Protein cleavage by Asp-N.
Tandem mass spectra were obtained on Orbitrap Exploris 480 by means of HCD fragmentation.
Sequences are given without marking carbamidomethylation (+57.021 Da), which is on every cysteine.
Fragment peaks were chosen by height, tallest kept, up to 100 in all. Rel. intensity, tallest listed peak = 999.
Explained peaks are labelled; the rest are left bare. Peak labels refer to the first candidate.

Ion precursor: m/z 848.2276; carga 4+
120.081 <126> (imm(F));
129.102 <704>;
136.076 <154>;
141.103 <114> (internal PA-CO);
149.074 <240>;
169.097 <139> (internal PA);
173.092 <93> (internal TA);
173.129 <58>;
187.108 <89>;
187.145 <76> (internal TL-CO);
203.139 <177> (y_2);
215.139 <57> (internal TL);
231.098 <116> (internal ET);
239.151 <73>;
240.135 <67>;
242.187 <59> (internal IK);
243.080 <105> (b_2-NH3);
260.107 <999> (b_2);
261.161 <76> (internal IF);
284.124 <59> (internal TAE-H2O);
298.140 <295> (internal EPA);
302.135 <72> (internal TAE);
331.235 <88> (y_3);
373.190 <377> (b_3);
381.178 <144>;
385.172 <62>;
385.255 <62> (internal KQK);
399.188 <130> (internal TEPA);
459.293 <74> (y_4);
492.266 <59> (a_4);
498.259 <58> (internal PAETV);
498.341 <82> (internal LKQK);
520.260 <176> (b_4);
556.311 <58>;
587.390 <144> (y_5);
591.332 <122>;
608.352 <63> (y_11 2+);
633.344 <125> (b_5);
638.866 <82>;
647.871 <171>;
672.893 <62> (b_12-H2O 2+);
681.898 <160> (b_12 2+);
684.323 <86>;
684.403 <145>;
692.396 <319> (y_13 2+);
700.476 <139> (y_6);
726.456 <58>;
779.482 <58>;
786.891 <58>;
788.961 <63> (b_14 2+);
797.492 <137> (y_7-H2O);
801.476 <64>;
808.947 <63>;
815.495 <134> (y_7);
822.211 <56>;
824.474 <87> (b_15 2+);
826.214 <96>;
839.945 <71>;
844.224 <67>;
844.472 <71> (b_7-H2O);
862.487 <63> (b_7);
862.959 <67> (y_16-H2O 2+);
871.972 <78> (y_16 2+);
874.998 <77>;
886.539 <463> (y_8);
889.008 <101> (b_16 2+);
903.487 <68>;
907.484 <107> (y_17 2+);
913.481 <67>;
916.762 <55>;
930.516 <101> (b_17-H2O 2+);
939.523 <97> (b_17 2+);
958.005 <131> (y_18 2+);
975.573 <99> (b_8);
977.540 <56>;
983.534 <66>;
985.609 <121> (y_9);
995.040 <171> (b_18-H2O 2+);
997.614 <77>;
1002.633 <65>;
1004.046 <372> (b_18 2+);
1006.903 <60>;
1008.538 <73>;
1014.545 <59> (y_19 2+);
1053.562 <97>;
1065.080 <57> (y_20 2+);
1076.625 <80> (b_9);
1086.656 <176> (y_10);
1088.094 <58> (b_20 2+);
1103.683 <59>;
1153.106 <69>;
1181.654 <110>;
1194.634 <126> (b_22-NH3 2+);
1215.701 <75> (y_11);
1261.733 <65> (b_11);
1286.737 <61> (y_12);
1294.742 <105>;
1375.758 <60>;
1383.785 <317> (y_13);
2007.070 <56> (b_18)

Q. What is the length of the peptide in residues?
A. Residues: 31.

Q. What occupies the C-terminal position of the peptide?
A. It is alanine (A).

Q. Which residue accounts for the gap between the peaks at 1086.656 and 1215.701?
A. The residue matching the gap of 129.045 is glutamate (E), residue mass 129.043.

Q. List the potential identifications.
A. MQIFIKTLTGKTITAETEPAETVADLKQKIA
ID confidence: 0.90

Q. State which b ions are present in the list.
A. b2, b3, b4, b5, b7, b8, b9, b11, b12, b14, b15, b16, b17, b18 and b20.